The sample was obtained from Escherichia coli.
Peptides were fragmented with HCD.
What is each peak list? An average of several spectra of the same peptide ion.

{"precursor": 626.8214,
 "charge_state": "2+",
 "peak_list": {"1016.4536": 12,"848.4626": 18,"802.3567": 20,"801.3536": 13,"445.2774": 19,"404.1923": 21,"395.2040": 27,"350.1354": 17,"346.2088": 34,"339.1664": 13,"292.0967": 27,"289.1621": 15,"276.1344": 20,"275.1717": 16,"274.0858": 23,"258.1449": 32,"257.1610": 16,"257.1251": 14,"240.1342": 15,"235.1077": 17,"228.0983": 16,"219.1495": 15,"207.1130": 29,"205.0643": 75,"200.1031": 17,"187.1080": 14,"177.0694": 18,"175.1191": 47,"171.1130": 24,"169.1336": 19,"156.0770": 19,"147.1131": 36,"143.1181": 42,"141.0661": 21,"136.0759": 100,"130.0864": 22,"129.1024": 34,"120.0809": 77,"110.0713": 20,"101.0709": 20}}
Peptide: M(ox)GSLFQQVAQK
Certainty: 99%
Theoretical neutral mass: 1251.6282 Da
Share of listed intensity explained: 50%
Bonds covered: 7 of 10
Source protein: Chaperone protein Skp (skp, P0AEU7)
Position in protein: 29-39
Organism: Escherichia coli
Residues whose order the peaks leave open: M1-G2, F5-Q7
Fragment annotation: 147.1131 (y1); 275.1717 (y2); 346.2088 (y3); 445.2774 (y4); 848.4626 (y7); 205.0643 (b2); 292.0967 (b3); 129.1024 (y1-18); 130.0864 (y1-17); 257.1610 (y2-18); 258.1449 (y2-17); 141.0661 (b2-64); 228.0983 (b3-64); 274.0858 (b3-18); 177.0694 (a2); 404.1923 (int. FQQ); 101.0709 (immonium Q); 120.0809 (immonium F)